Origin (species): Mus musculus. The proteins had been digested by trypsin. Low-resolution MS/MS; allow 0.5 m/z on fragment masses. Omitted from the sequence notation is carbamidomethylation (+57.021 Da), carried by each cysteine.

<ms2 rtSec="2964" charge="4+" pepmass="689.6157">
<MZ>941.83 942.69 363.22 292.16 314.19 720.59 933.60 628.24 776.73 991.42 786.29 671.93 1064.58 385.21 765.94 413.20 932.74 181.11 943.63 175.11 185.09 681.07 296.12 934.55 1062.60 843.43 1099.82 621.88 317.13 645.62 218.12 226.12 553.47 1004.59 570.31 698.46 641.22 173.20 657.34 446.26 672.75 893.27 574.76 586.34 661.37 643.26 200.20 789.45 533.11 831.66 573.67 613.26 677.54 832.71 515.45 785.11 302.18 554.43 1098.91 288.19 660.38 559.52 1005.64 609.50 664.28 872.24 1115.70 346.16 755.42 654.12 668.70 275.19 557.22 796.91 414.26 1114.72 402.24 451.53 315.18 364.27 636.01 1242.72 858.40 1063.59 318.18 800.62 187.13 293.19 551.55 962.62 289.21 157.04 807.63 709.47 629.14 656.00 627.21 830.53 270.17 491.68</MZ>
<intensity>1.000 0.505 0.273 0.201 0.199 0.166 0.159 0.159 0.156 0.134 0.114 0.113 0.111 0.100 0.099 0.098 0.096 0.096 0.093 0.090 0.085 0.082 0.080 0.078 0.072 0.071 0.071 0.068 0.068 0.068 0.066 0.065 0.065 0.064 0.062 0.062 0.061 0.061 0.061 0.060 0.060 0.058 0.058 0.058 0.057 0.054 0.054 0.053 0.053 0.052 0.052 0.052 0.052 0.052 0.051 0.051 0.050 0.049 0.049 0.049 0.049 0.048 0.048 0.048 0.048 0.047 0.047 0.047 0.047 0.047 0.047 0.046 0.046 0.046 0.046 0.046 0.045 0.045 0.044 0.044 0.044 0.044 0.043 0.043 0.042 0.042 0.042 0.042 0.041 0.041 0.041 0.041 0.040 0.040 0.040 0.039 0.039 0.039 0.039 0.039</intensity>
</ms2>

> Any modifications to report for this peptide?
No modifications to list.

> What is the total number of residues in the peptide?
25 amino acid residues.

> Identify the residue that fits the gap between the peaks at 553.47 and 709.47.
Gap of 156.00 observed, consistent with residue mass 156.10 for arginine (R).

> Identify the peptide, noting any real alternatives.
1. YQAVPSEVPSEEPKVATAYRPPALR (prob. 99%)

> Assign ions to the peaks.
y17(2+) = 941.83; b3 = 363.22; b2 = 292.16; y13(2+) = 720.59; b18-H2O(2+) = 933.60; y17(3+) or b6-H2O = 628.24; y18(2+) = 991.42; y12(2+) = 671.93; y17-H2O(2+) = 932.74; y1 = 175.11; y5 = 553.47; y14(2+) = 785.11; y2 = 288.19; y10 = 1115.70; b3 iso1 = 364.27; y6 = 709.47